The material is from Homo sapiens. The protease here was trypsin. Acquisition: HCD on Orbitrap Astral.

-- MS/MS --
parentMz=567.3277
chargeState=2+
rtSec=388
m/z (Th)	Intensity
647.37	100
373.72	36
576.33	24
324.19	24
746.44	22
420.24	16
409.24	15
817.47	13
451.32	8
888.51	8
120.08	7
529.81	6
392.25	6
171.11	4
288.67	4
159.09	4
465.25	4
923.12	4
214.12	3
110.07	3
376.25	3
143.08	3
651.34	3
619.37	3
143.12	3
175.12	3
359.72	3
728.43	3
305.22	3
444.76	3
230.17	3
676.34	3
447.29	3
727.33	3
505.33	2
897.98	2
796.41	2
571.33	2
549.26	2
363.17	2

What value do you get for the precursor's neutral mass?
That works out to 1132.641 Da: (m/z − 1.00728) × 2.

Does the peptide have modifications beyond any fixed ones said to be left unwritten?
Yes. Modification(s): a TMTpro tag on the N-terminus.

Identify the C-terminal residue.
It is glycine (G).

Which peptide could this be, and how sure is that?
{"(tmtpro)-AAEAVAAAVG": "99%"}

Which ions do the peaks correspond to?
b(1) 376.25, b(2) 447.29, b(3) 576.33, b(4) 647.37, b(5) 746.44, b(6) 817.47, b(7) 888.51, b(5)-H2O 728.43, a(4) 619.37, int. AA 143.08, int. AV-CO 143.12, int. AV 171.11, int. AAA 214.12, intact tag 305.22

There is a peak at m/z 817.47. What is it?
The ion b(6) gives the peak at m/z 817.47; it corresponds to the first 6 residues (AAEAVA), charge 1+.

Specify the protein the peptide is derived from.
Microtubule-associated protein 1B (MAP1B, P46821), residues 791 to 800.